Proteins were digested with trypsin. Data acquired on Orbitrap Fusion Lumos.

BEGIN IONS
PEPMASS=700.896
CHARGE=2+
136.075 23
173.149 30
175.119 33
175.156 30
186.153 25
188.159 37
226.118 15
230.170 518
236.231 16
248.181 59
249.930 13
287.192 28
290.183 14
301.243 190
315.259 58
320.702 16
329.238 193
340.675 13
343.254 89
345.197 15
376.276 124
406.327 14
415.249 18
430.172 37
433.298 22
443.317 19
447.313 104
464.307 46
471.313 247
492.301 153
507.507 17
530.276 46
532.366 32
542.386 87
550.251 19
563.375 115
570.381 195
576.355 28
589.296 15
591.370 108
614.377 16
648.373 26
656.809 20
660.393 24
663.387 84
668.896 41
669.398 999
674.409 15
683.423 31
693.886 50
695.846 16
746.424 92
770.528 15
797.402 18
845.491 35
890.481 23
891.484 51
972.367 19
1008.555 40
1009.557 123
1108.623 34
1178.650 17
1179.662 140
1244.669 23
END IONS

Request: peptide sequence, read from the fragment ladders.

The precursor at m/z 700.896, charge 2+, has a neutral mass of 1399.777 Da.

y ions: C-terminus first, starting mass water plus a proton (19.018):
y1 376.276: +357.258 = K(+229.16)
y2 447.313: +71.037 = A
y3 576.355: +129.042 = E
y4 663.387: +87.032 = S
The whole peptide (MH+) lies 737.40 above the last y ion, matching unidentified residues

b-ion series, N-terminus onward, starting at 1.007 (a proton):
b1 329.238: +328.231 = V with the terminal +229.16
b2 492.301: +163.063 = Y
b3 591.370: +99.069 = V

The complement of y 663.387 lies 147.03 from b 591.370: M(+15.99)

The matched sequence, (+229.16)-VYVM(+15.99)SEAK(+229.16), has a theoretical mass of 1399.779 Da.

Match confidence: confident, 99%
Labelled peaks: 230.170 -> whole tag, 329.238 -> b1, 301.243 -> a1, 492.301 -> b2, 376.276 -> y1, 563.375 -> a3, 591.370 -> b3, 447.313 -> y2, 746.424 -> y5-CH4SO, 663.387 -> y4, 891.484 -> y6-H2O, 464.307 -> a2, 668.896 -> p-CH4SO++, 1008.555 -> y7-CH4SO, 845.491 -> y6-CH4SO, 576.355 -> y3, 136.075 -> Y immonium, 890.481 -> b6-CH4SO, 674.409 -> b4-CH4SO